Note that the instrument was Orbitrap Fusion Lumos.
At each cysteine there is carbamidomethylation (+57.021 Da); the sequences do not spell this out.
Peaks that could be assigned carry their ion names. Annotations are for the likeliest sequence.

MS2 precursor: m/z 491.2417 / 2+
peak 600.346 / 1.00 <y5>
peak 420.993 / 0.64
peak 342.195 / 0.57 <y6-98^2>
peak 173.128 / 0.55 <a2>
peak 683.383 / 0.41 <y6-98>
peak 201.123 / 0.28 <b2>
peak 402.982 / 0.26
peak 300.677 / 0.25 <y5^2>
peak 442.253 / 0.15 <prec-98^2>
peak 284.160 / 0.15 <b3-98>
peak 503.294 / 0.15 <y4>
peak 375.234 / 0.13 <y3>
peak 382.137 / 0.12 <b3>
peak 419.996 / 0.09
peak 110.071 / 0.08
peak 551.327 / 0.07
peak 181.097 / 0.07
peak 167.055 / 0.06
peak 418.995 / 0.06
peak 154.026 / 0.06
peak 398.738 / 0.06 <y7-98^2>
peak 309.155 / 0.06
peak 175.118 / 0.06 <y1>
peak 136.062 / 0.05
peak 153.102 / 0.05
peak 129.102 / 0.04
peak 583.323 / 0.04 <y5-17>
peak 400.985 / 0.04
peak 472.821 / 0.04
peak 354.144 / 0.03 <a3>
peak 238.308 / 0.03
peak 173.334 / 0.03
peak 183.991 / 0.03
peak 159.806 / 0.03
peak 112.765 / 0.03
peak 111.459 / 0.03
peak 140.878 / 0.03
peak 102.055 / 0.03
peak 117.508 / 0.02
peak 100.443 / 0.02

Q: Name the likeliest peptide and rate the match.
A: SLT[+79.9663]PQSLR - confident